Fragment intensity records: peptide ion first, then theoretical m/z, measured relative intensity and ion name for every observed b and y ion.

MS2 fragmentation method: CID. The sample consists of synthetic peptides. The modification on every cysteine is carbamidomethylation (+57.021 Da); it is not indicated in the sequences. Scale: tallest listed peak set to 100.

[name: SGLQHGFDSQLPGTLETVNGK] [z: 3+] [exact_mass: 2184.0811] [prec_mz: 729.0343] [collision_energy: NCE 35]
1170.554   42 b11+
1128.626   4 y11+
1057.470   9 b10+
1049.532   1 y20++
1021.021   2 y19++
1019.995   3 b20++
1015.542   73 y10+
991.484   4 b19++
964.479   2 y18++
934.463   6 b18++
929.411   2 b9+
918.489   8 y9+
900.450   3 y17++
884.929   6 b17++
861.468   6 y8+
842.379   5 b8+
834.405   9 b16++
831.920   3 y16++
803.410   2 y15++
769.884   12 b15++
760.420   12 y7+
713.341   17 b14++
672.362   6 y13++
662.818   7 b13++
647.336   15 y6+
634.307   4 b12++
628.846   3 y12++
585.781   73 b11++
580.284   1 b6+
564.817   11 y11++
529.239   19 b10++
523.262   1 b5+
518.293   7 y5+
508.275   100 y10++
465.209   2 b9++
421.693   3 b8++
417.246   3 y4+
318.177   3 y3+

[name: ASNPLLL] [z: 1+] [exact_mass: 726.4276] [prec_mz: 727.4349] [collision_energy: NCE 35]
596.340   100 b6+
569.366   6 y5+
483.256   10 b5+
455.323   34 y4+
370.172   2 b4+

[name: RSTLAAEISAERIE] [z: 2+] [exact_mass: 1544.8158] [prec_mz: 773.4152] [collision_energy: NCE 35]
1398.770   1 b13+
1389.722   11 y13+
1302.690   13 y12+
1285.686   2 b12+
1201.642   5 y11+
1129.585   26 b11+
1088.558   10 y10+
1017.521   11 y9+
1000.542   10 b10+
946.484   7 y8+
929.505   10 b9+
842.473   17 b8+
817.441   28 y7+
729.389   51 b7+
704.357   8 y6+
699.889   52 b13++
695.365   3 y13++
651.849   5 y12++
643.347   100 b12++
617.325   6 y5+
601.325   3 y11++
600.346   10 b6+
565.296   1 b11++
546.288   2 y4+
544.783   2 y10++
529.309   7 b5+
509.264   2 y9++
500.775   1 b10++
473.746   1 y8++
458.272   4 b4+
421.740   2 b8++
417.246   15 y3+
409.224   1 y7++
365.198   2 b7++
261.145   2 y2+

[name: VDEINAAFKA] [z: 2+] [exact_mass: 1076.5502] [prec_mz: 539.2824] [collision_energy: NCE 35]
988.510   2 b9+
978.489   3 y9+
863.462   13 y8+
860.415   20 b8+
734.420   7 y7+
713.346   5 b7+
642.309   5 b6+
621.336   11 y6+
571.272   3 b5+
507.293   9 y5+
494.759   100 b9++
489.748   4 y9++
457.229   6 b4+
436.255   6 y4+
432.235   4 y8++
367.713   1 y7++
365.218   5 y3+
344.145   5 b3+
218.150   5 y2+
215.103   6 b2+

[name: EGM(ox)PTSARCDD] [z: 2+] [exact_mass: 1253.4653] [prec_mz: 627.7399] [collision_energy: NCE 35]
1006.408   1 b9+
921.373   100 y8+
846.377   2 b8+
824.320   4 y7+
723.273   36 y6+
690.276   2 b7+
636.241   17 y5+
619.239   4 b6+
565.203   28 y4+
563.219   2 y10++
561.221   8 b10++
534.708   15 y9++
532.207   2 b5+
503.708   2 b9++
461.190   34 y8++
409.102   8 y3+
334.107   14 b3+
249.072   3 y2+

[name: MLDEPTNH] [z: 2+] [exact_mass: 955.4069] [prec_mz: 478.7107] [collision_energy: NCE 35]
825.374   13 y7+
712.290   100 y6+
597.263   12 y5+
489.201   11 b4+
468.220   37 y4+
413.190   12 y7++
371.167   3 y3+
360.159   15 b3+
245.132   33 b2+

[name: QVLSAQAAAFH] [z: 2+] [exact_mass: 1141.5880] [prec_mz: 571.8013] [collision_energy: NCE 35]
1014.537   1 y10+
987.526   7 b10+
915.468   100 y9+
840.457   4 b9+
802.384   90 y8+
769.420   16 b8+
715.352   69 y7+
698.383   9 b7+
644.315   71 y6+
627.346   25 b6+
516.257   81 y5+
507.772   3 y10++
499.287   7 b5+
458.238   38 y9++
445.219   56 y4+
428.250   5 b4+
401.696   11 y8++
374.182   91 y3+
358.180   3 y7++
341.218   16 b3+
322.661   3 y6++
303.145   24 y2+
228.134   19 b2+

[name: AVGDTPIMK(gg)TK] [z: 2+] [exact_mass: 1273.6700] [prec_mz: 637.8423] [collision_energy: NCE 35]
1128.572   6 b10+
1104.572   28 y9+
1047.550   4 y8+
1027.524   11 b9+
932.523   27 y7+
831.476   100 y6+
785.386   4 b8+
734.423   5 y5+
654.346   3 b7+
621.339   24 y4+
602.324   12 y10++
564.790   1 b10++
552.790   61 y9++
541.262   2 b6+
524.279   4 y8++
514.266   2 b9++
490.298   17 y3+
466.765   12 y7++
444.209   31 b5+
416.241   21 y6++
343.161   9 b4+
248.160   7 y2+
228.134   2 b3+

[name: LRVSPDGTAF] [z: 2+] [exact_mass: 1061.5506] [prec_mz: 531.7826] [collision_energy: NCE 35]
897.479   59 b9+
826.442   39 b8+
793.373   6 y8+
725.394   4 b7+
694.304   3 y7+
668.373   6 b6+
607.272   14 y6+
510.219   3 y5+
456.293   16 b4+
449.243   100 b9++
413.725   15 b8++
395.193   3 y4+
369.261   3 b3+
270.192   5 b2+
237.123   18 y2+
166.086   19 y1+

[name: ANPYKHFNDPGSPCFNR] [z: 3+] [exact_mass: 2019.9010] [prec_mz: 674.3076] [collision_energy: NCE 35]
1328.602   5 b12+
1310.558   1 y11+
1163.490   2 y10+
1087.496   49 b9+
1049.447   6 y9+
975.439   3 y16++
972.469   7 b8+
934.420   78 y8+
923.902   2 b16++
918.418   7 y15++
866.880   3 b15++
858.426   5 b7+
837.367   16 y7+
793.346   2 b14++
788.360   3 y13++
780.346   17 y6+
724.312   8 y12++
713.331   3 b13++
711.357   9 b6+
693.314   90 y5+
664.805   66 b12++
655.783   45 y11++
621.289   22 b11++
596.261   9 y4+
592.778   13 b10++
582.249   2 y10++
574.298   10 b5+
544.251   100 b9++
525.227   8 y9++
486.738   10 b8++
467.714   88 y8++
446.203   2 b4+
436.230   9 y3+
429.716   5 b7++
419.187   1 y7++
390.677   4 y6++
356.182   2 b6++
347.160   31 y5++
298.634   1 y4++
289.162   2 y2+

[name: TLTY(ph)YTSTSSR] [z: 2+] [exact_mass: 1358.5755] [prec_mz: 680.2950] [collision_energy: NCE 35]
1185.471   2 b10+
1145.451   43 y9+
1098.439   2 b9+
1044.403   19 y8+
1011.407   4 b8+
910.359   3 b7+
823.327   10 b6+
801.374   29 y7+
722.280   9 b5+
638.310   20 y6+
629.771   5 y10++
573.229   100 y9++
559.216   7 b4+
537.263   24 y5+
450.231   11 y4+
349.183   11 y3+
316.187   3 b3+
262.151   3 y2+
215.139   4 b2+

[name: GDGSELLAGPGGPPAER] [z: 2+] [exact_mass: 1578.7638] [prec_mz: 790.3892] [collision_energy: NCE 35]
1405.659   5 b16+
1276.617   2 b15+
1134.627   6 y12+
1021.543   20 y11+
1011.474   13 b12+
954.453   4 b11+
908.458   57 y10+
837.421   100 y9+
800.378   8 b9+
780.400   43 y8+
761.878   1 y16++
743.357   36 b8+
704.365   3 y15++
683.347   2 y7+
672.320   16 b7+
626.326   10 y6+
569.304   21 y5+
559.236   3 b6+
472.251   3 y4+
304.162   1 y2+

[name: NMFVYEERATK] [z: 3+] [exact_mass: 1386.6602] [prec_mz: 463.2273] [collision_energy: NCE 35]
637.316   9 y10++
621.285   1 b10++
571.796   100 y9++
498.261   26 y8++
492.228   2 b4+
448.727   26 y7++
393.159   5 b3+
367.196   2 y6++
302.674   3 y5++
246.091   13 b2+

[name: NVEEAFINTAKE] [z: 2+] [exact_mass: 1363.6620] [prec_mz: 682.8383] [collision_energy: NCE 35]
1217.616   12 b11+
1151.558   86 y10+
1089.521   62 b10+
1022.515   39 y9+
1018.484   17 b9+
917.436   20 b8+
893.473   44 y8+
822.436   53 y7+
803.393   61 b7+
690.309   25 b6+
675.367   100 y6+
625.817   36 y11++
609.312   17 b11++
576.283   30 y10++
562.283   66 y5+
543.241   34 b5+
511.761   8 y9++
472.204   17 b4+
448.240   23 y4+
447.240   5 y8++
411.721   3 y7++
347.193   11 y3+
343.161   20 b3+
276.155   28 y2+
214.119   11 b2+